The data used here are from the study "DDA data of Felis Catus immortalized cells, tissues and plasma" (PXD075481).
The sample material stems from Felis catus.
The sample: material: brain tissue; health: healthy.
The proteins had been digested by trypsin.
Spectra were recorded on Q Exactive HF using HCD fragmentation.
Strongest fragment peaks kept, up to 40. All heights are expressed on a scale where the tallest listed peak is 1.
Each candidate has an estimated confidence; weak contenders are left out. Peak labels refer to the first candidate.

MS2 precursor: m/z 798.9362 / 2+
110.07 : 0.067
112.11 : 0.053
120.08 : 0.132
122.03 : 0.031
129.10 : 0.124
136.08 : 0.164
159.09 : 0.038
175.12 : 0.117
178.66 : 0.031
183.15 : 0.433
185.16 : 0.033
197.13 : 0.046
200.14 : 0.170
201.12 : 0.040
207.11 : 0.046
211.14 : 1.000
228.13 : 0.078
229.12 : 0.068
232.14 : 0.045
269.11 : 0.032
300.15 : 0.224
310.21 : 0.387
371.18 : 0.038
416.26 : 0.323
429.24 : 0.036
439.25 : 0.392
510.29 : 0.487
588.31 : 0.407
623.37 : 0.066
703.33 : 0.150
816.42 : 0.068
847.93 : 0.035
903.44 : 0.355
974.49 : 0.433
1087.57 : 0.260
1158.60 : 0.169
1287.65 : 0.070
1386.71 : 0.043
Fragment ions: 175.12 (y1 +R), 232.14 (y2 +G), 416.26 (y4 +LA), 588.31 (y6 +GD), 703.33 (y7 +D), 816.42 (y8 +L), 903.44 (y9 +S), 974.49 (y10 +A), 1087.57 (y11 +L), 1158.60 (y12 +A), 1287.65 (y13 +E), 1386.71 (y14 +V), 211.14 (b2 +[+26.0157]-LA), 310.21 (b3 +V), 439.25 (b4 +E), 510.29 (b5 +A), 623.37 (b6 +L), 112.11 (a1), 183.15 (a2), 201.12 (internal SL), 229.12 (internal VE), 300.15 (internal AVE)
Putative peptide: [+26.0157]-LAVEALASLDGDLAGR [very likely, 90%]
Share of listed intensity explained: 84% | Cleavages seen: 12 of 15 | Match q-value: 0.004 | Organism: Felis catus | Residues the ladder does not order: L1-A2, G11-D12, L13-A14